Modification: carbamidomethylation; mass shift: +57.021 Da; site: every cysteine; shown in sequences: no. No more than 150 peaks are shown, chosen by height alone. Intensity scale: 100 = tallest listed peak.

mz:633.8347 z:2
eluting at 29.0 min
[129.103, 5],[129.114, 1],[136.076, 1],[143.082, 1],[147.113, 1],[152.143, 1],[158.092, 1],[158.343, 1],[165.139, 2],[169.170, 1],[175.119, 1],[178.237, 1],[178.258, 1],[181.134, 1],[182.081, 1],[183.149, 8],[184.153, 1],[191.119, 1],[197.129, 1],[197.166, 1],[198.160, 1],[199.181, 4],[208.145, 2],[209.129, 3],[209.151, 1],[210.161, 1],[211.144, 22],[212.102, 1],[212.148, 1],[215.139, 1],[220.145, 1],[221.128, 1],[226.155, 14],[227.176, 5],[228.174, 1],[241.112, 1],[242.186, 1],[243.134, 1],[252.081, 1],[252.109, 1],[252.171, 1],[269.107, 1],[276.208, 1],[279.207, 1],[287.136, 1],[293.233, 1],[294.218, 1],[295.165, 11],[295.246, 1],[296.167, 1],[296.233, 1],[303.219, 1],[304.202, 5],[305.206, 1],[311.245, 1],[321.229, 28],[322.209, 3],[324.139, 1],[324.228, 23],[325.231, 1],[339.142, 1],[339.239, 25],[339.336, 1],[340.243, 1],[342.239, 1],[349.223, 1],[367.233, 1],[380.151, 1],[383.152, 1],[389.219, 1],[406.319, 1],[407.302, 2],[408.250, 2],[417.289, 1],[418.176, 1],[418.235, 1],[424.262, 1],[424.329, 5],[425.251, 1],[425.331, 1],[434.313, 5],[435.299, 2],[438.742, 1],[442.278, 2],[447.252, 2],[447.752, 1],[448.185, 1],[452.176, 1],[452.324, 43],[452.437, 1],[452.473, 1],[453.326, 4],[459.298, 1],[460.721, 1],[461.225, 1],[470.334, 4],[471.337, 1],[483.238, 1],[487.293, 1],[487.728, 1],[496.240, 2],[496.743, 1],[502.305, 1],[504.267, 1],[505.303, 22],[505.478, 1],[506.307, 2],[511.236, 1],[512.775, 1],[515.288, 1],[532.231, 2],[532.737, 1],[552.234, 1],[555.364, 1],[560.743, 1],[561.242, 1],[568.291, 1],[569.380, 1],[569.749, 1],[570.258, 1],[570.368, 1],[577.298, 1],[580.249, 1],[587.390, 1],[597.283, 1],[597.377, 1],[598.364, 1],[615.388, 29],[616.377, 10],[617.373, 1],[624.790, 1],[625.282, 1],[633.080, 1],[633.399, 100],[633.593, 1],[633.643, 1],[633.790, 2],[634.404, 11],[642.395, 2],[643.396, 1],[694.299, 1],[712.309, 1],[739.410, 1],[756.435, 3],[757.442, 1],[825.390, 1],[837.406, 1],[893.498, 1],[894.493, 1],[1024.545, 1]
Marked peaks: 175.12: y1 +R | 442.28: y4 +PVA | 555.36: y5 +I | 642.40: y6 +S | 756.44: y7 +N | 893.50: y8 +H | 447.25: y8(2+) | 1024.55: y9 +M | 512.78: y9(2+) | 577.30: y10(2+) +E | 243.13: b2 +LE | 511.24: b4 +MH | 625.28: b5 +N | 712.31: b6 +S | 825.39: b7 +I | 158.09: y1-17 | 425.25: y4-17 | 739.41: y7-17 | 438.74: y8-17(2+) | 568.29: y10-18(2+) | 694.30: b6-18 | 215.14: a2 | 483.24: a4 | 597.28: a5 | 129.11: immonium R | 447.75: y8(2+) M+1 | 643.40: y6 M+1 | 757.44: y7 M+1
Candidate: LEMHNSIPVAR [very likely]
Modifications: none
Molecular formula: C54H91N17O16S
Calculated monoisotopic mass: 1265.6550 Da
Precursor mass error: -0.2 ppm
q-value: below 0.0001
Stretches of unproven order: P8-A10

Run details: The sample is from Moorella thermoacetica ATCC 39073. Sample conditions: strain: ATCC 39073. Peptides were generated by digestion with trypsin. The instrument in this experiment was Orbitrap Fusion Lumos; ions were fragmented by HCD.